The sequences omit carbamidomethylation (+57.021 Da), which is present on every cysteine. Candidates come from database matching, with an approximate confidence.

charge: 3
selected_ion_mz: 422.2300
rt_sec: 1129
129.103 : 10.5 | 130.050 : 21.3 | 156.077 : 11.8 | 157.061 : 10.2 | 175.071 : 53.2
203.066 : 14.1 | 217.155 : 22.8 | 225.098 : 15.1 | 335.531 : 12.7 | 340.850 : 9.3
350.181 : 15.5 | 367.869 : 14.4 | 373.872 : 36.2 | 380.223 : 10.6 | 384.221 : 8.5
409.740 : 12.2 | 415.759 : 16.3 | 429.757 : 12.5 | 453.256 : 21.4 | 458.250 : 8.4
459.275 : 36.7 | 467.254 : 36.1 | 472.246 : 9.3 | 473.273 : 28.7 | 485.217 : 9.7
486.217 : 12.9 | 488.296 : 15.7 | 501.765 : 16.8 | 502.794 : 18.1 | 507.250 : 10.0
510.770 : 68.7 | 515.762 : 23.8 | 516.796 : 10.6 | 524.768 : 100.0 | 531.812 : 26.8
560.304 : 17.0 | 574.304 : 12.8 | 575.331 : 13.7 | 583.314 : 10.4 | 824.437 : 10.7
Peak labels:
175.071 → a2
203.066 → b2
217.155 → y2
488.296 → y8^2
515.762 → b9-H2O^2
524.768 → b9^2
531.812 → y9^2
574.304 → b10^2
575.331 → y10^2
824.437 → b7
Call: DSSHRLKSHVV, confident, 99%
Explained intensity: 36%
Backbone bonds with an ion: 6 of 10
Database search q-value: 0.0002
Order not fixed by the main ion series: H4-K7, S8-H9

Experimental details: The digestion used Asp-N. MS instrument: Orbitrap Exploris 480 | fragmentation: HCD.